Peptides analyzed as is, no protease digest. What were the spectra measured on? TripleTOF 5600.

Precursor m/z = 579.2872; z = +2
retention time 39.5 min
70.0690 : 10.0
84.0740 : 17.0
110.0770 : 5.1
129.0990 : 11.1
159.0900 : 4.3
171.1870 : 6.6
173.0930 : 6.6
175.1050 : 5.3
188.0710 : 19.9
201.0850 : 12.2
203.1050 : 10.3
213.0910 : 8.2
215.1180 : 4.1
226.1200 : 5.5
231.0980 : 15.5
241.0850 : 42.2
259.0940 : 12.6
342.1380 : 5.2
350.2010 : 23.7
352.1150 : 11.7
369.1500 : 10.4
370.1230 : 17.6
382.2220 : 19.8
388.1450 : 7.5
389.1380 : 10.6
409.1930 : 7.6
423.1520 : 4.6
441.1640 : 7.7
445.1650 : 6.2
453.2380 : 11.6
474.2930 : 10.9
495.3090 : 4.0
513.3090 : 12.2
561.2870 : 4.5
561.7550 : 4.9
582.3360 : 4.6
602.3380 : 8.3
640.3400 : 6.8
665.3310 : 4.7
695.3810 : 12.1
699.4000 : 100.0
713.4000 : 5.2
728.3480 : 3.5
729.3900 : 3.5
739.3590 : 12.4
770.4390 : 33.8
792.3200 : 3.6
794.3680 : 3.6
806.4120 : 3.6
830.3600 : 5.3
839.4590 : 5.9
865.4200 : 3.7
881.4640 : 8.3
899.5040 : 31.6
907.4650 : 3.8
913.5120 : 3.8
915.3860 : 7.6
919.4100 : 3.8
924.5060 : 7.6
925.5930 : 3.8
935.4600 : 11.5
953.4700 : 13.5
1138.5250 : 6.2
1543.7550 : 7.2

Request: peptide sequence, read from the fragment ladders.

A precursor at m/z 579.2872 with charge 2+ means a neutral mass of 1156.560 Da.

y series, C-terminal residue first, counted from water plus a proton (19.018):
y 602.3380: +583.3202 = a stretch that the mass alone does not identify
y 699.4000: +97.0620 = P
y 770.4390: +71.0390 = A
The gap from the last y ion to the whole peptide (MH+) is 387.13, which corresponds to a stretch that the mass alone does not identify

The b-ion series, read from the N-terminus, with a start of 1.007 (one proton):
b2 259.0940: +258.0867 = a mass that would fit E + E
b 953.4700: +694.3760 = a stretch that the mass alone does not identify
Mass difference, last b ion to MH+ minus H2O: 186.09 = W

Across the two ladders, b 259.0940 to the complement of y 770.4390: 129.04 = E
Across the two ladders, b 953.4700 to the complement of y 602.3380: 397.23 = a stretch that the mass alone does not identify

Together the steps give [258.0867 Da]EAP[397.23 Da]W, with each open stretch written as its mass.

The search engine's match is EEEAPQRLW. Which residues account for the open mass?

EE accounts for the 258.0867 gap (calc. 258.085).
QRL accounts for the 397.23 gap (calc. 397.244).
Peptide mass: 1156.551 Da (calculated).

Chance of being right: 0.99
Ions assigned:
- y(5), 699.4000
- b(2)-H2O, 241.0850
- y(6), 770.4390
- y(5)++, 350.2010
- internal PQR, 382.2220
- b(3)-H2O, 370.1230
- a(2), 231.0980
- b(8), 953.4700
- b(2), 259.0940
- b(8)-H2O, 935.4600
- y(7)-H2O, 881.4640
- y(4), 602.3380
- b(4)-H2O, 441.1640
- internal PQ, 226.1200
- imm(W), 159.0900
- internal PQRL, 495.3090